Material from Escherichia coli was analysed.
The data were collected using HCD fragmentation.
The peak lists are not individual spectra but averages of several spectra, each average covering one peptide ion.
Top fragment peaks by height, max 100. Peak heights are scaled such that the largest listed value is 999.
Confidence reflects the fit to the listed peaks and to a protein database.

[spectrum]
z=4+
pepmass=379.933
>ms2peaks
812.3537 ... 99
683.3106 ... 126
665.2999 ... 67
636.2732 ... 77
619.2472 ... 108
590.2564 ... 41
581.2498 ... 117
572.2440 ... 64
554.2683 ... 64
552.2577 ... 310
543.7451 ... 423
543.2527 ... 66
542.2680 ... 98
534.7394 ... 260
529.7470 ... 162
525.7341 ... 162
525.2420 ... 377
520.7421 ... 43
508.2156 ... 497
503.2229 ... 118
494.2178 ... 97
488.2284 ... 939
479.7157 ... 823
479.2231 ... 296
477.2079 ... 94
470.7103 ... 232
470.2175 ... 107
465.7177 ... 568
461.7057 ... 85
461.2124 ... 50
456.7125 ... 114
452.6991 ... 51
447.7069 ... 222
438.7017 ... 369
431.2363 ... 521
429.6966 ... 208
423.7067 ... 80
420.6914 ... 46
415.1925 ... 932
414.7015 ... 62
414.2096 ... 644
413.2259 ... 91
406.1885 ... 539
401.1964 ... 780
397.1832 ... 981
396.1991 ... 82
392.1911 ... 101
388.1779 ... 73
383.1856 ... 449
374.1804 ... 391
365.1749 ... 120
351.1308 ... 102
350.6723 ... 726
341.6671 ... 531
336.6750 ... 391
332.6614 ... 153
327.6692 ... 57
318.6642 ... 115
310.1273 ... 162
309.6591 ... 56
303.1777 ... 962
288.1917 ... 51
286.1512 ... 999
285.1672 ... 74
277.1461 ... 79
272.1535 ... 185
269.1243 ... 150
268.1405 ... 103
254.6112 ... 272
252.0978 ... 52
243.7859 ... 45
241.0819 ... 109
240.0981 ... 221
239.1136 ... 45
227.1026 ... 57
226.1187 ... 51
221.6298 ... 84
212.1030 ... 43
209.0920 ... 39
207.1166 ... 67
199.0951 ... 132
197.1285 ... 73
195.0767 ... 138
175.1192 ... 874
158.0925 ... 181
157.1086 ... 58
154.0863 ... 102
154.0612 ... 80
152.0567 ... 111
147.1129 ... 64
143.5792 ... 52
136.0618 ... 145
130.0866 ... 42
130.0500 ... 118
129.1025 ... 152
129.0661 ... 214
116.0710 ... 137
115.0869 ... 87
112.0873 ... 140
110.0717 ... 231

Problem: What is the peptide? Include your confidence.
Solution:
* ERREEEEQQQR, 0.99

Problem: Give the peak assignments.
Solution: 112.0873 [imm(R-NH3)], 143.5792 [b2^2], 157.1086 [y1-H2O], 158.0925 [y1-NH3], 175.1192 [y1], 221.6298 [b3^2], 268.1405 [b2-H2O], 269.1243 [b2-NH3], 277.1461 [b4-H2O^2], 285.1672 [y2-H2O], 286.1512 [b2], 303.1777 [y2], 341.6671 [b5-H2O^2], 350.6723 [b5^2], 406.1885 [b6-H2O^2], 413.2259 [y3-H2O], 414.2096 [y3-NH3], 415.1925 [b6^2], 431.2363 [y3], 470.7103 [b7-H2O^2], 479.7157 [b7^2], 534.7394 [b8-H2O^2], 542.2680 [y4-NH3], 543.7451 [b8^2], 554.2683 [b4-NH3], 683.3106 [b5-NH3], 812.3537 [b6-NH3]

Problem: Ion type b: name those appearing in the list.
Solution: b2, b3, b5, b6, b7 and b8.

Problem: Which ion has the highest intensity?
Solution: The peak at m/z 286.1512 comes from b2, that is, the first 2 residues (ER), charge 1+.

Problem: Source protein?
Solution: DNA-binding protein StpA (stpA, P0ACG1), residues 39 to 49.

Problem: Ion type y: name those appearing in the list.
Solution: y1, y2 and y3.